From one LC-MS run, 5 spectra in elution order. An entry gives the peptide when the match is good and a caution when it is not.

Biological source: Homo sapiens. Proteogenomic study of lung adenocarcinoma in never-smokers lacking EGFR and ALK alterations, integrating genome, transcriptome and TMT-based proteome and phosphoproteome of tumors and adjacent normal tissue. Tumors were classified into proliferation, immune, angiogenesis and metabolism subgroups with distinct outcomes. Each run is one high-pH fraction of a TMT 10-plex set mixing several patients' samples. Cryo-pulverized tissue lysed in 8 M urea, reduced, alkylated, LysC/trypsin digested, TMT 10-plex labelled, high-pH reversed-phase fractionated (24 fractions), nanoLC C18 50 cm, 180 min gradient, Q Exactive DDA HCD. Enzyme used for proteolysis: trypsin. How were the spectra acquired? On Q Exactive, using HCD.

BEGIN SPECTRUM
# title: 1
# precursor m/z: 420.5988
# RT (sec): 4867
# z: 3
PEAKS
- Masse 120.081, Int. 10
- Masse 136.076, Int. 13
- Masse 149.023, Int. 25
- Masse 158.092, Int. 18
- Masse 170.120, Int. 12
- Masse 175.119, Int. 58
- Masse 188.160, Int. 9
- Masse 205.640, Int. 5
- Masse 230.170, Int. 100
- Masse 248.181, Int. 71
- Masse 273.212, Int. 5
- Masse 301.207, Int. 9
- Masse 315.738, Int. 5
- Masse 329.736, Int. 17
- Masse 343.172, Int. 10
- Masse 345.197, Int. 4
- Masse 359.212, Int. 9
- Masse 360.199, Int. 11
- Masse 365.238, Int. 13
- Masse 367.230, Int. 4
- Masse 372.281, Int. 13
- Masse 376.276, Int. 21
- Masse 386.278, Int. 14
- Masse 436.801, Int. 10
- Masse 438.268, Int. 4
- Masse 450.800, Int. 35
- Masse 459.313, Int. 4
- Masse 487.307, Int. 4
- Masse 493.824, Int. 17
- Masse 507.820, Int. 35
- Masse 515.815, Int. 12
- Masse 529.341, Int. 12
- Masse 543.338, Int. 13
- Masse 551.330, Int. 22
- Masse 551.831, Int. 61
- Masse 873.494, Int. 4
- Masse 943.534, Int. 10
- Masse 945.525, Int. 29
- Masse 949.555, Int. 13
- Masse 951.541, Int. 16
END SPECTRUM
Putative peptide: [TMT6plex]-AK[TMT6plex]LENAR
Estimated probability: 0.90
Mods: a TMT 6/10/11-plex tag on the N-terminus and a TMT 6/10/11-plex tag on K2
Monoisotopic mass: 1258.7763 Da
Labelled peaks:
175.119	y1
360.199	y3
301.207	b1
329.736	b2++
386.278	b3++
450.800	b4++
507.820	b5++
543.338	b6++
158.092	y1-NH3
343.172	y3-NH3
273.212	a1
230.170	whole tag

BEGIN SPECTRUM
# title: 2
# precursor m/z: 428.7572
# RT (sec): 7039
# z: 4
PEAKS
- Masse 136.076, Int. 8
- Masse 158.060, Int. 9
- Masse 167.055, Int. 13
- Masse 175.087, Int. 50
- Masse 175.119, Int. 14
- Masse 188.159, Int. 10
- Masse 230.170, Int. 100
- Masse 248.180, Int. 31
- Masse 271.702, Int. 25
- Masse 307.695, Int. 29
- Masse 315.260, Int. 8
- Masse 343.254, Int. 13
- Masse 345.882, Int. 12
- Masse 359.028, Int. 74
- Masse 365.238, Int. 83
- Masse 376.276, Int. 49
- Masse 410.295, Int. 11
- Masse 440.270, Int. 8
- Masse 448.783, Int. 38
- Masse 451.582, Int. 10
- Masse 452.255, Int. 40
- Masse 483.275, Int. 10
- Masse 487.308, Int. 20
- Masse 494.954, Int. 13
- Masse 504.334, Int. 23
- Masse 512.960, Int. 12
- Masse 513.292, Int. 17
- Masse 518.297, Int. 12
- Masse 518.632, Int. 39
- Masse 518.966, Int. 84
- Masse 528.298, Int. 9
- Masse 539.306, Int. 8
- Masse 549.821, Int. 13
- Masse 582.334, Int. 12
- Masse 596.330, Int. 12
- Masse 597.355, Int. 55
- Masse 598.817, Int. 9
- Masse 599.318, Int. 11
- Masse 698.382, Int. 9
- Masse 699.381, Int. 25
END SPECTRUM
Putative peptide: none found

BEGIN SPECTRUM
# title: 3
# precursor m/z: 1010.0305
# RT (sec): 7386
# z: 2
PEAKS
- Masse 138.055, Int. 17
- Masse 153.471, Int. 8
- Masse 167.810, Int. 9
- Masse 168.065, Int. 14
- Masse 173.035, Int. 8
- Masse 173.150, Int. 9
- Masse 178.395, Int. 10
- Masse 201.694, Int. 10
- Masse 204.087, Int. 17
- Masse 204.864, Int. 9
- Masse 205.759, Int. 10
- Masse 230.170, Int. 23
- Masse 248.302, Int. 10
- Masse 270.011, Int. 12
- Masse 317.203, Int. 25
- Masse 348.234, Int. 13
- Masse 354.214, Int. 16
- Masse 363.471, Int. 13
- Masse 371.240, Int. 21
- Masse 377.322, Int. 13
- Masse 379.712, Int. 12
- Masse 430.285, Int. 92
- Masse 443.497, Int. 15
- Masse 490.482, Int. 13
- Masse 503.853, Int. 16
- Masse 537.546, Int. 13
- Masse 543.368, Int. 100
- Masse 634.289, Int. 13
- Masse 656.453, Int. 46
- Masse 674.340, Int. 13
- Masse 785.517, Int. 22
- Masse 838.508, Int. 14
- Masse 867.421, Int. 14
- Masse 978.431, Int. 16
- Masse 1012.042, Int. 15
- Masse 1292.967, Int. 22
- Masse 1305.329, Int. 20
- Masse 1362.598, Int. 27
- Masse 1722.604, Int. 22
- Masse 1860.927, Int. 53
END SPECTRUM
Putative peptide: unidentified

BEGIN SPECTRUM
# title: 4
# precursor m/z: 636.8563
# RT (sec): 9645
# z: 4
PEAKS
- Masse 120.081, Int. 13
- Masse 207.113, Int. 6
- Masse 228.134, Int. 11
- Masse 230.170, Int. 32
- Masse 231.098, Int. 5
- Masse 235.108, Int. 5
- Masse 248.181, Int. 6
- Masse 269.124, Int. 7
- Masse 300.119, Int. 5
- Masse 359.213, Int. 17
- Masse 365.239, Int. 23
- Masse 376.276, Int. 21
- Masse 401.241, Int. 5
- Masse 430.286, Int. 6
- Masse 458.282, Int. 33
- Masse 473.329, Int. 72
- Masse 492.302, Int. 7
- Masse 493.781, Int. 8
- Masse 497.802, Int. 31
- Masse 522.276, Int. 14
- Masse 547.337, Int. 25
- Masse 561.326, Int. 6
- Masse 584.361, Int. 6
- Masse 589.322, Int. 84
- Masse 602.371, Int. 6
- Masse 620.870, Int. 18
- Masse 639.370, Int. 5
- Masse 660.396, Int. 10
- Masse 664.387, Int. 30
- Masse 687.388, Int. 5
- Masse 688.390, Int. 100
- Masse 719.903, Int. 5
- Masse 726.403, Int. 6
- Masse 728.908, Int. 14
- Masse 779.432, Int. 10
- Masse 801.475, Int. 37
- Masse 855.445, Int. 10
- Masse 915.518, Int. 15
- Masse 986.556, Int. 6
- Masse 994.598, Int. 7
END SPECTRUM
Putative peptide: no reliable match

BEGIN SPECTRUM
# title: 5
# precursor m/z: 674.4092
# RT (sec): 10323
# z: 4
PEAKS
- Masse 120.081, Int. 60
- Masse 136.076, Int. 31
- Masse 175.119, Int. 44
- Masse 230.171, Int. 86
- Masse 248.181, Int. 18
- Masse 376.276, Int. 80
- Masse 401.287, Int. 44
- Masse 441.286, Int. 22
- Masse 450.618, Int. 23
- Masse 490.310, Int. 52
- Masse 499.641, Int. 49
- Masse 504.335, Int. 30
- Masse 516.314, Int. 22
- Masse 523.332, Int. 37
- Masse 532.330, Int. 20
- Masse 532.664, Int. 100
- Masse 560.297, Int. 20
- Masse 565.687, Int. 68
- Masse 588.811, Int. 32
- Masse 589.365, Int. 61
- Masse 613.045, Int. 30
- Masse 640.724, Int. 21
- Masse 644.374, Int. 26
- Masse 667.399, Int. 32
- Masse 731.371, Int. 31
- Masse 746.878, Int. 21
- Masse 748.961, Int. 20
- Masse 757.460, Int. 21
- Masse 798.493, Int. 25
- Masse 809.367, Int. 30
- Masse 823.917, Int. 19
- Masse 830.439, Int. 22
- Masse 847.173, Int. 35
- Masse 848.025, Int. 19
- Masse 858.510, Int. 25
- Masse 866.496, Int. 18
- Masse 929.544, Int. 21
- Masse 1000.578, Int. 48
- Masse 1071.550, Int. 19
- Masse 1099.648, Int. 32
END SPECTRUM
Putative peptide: not identified